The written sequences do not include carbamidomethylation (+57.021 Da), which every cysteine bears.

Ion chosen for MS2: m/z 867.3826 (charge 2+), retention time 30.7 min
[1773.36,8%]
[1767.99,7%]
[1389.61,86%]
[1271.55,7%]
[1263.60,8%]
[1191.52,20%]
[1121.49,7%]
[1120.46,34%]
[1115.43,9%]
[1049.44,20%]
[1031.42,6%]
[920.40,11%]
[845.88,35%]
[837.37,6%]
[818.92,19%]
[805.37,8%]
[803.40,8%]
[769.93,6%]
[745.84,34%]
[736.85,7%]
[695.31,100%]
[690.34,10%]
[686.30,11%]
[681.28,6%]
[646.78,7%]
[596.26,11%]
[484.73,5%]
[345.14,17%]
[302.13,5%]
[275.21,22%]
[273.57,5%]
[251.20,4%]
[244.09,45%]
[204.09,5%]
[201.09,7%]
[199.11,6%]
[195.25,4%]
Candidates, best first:
- [+43.0058]-AETPTAAEDDNEGDKK | 0.99
Modified residues: carbamylation on the N-terminus | Precursor error: +6.8 ppm | Explained intensity: 74% | Backbone bonds with an ion: 10 of 15 | Protein: Eukaryotic translation initiation factor 5B (EIF5B, O60841)
Annotation:
[1773.36,8%] n/a
[1767.99,7%] n/a
[1389.61,86%] y13
[1271.55,7%] n/a
[1263.60,8%] n/a
[1191.52,20%] y11
[1121.49,7%] n/a
[1120.46,34%] y10
[1115.43,9%] n/a
[1049.44,20%] y9
[1031.42,6%] y9-H2O
[920.40,11%] y8
[845.88,35%] n/a
[837.37,6%] n/a
[818.92,19%] n/a
[805.37,8%] y7
[803.40,8%] n/a
[769.93,6%] n/a
[745.84,34%] y14++
[736.85,7%] n/a
[695.31,100%] y13++
[690.34,10%] y6
[686.30,11%] y13-H2O++
[681.28,6%] n/a
[646.78,7%] y12++
[596.26,11%] y11++
[484.73,5%] n/a
[345.14,17%] b3
[302.13,5%] n/a
[275.21,22%] y2
[273.57,5%] n/a
[251.20,4%] n/a
[244.09,45%] b2
[204.09,5%] n/a
[201.09,7%] int(AE)
[199.11,6%] int(TP)
[195.25,4%] n/a

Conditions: Sample from Homo sapiens. Experimental condition: material: cell lysate tryptic digest; method: 1D RP UHPLC-MS/MS, 600 min gradient. The protease here was trypsin. Fragmentation = HCD.